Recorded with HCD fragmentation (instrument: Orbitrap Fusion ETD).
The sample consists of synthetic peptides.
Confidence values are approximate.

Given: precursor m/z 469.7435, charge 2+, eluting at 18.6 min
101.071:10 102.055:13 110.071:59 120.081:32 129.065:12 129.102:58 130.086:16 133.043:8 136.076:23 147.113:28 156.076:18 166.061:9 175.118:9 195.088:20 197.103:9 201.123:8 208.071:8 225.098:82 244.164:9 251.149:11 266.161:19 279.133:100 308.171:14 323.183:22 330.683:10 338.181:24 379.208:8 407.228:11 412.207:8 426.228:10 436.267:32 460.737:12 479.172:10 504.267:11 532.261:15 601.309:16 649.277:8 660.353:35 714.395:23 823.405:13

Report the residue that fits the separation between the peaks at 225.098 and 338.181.
Observed difference: 113.083. Matching residue: leucine or isoleucine (L/I). Residue mass: 113.084.

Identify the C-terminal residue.
Tyrosine (Y).

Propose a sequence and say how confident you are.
{"SHLGHKPY": "good"}

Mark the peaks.
* 110.071 = immonium H
* 136.076 = immonium Y
* 195.088 = internal GH
* 197.103 = a2
* 225.098 = b2
* 251.149 = internal HL
* 266.161 = internal HK
* 279.133 = y2
* 308.171 = internal HLG
* 323.183 = internal GHK
* 330.683 = b6^2
* 338.181 = b3
* 379.208 = b7^2
* 407.228 = y3
* 426.228 = y7^2
* 436.267 = internal LGHK
* 460.737 = prec-18^2
* 504.267 = a5
* 532.261 = b5
* 601.309 = y5
* 660.353 = b6
* 714.395 = y6

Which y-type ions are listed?
y2, y3, y5, y6 and y7.

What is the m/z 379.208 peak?
The m/z 379.208 peak is b7^2, meaning the first 7 residues (SHLGHKP), charge 2+.